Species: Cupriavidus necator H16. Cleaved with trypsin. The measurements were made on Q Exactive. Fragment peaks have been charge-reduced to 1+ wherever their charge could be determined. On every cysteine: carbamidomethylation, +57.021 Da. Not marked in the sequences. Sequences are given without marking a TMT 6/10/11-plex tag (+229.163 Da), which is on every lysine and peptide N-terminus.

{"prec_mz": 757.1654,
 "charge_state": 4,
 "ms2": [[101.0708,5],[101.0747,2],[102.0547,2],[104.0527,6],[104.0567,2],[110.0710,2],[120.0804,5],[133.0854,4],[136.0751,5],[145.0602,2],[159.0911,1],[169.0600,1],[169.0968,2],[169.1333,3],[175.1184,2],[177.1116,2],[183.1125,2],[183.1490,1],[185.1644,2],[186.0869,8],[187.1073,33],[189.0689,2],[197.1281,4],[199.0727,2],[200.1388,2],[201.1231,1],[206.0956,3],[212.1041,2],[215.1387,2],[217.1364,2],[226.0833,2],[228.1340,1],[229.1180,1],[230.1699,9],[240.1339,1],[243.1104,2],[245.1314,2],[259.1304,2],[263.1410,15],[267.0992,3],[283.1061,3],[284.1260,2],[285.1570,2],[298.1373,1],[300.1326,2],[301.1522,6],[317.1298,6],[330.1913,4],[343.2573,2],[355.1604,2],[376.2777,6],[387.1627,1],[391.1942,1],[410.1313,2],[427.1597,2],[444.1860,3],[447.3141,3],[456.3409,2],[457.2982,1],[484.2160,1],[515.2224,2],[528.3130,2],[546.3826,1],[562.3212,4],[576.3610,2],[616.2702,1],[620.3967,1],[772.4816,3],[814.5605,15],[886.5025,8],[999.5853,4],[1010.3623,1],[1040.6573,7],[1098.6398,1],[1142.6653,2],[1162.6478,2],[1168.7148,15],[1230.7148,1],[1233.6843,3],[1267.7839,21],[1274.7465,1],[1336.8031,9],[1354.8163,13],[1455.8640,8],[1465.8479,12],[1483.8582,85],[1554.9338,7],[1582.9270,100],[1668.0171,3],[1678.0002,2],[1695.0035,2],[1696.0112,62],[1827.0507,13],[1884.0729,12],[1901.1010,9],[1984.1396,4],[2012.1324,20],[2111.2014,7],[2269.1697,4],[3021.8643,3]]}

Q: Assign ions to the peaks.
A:
mz,ion
187.1073,y2 +PA
301.1522,y3 +N
457.2982,b3 +AGV
814.5605,b4 +K
1040.6573,b6 +PE
1168.7148,b7 +Q
1267.7839,b8 +V
1354.8163,b9 +S
1483.8582,b10 +E
1582.9270,b11 +V
1696.0112,b12 +I
1827.0507,b13 +M
1884.0729,b14 +G
2012.1324,b15 +Q
2111.2014,b16 +V
169.0968,y2-H2O
284.1260,y3-NH3
1336.8031,b9-H2O
1465.8479,b10-H2O
1678.0002,b12-H2O
1455.8640,a10
1554.9338,a11
1668.0171,a12
1984.1396,a15
145.0602,int GS
186.0869,int GQ
189.0689,int MG
197.1281,int LT-H2O
200.1388,int QV-CO
201.1231,int EV-CO
212.1041,int NP
215.1387,int LT
217.1364,int IM-CO
228.1340,int QV
229.1180,int EV
243.1104,int QN
245.1314,int IM
285.1570,int GQV
300.1326,int GQN
317.1298,int MGQ
355.1604,int PEQ
387.1627,int SGQN
101.0708,Q immonium
102.0547,E immonium
104.0527,M immonium
230.1699,whole tag

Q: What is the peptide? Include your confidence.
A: AGVKPEQVSEVIMGQVLTAGSGQNPA
ID confidence: high

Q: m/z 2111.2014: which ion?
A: Identity of m/z 2111.2014: b16 - the first 16 residues (AGVKPEQVSEVIMGQV), charge 1+.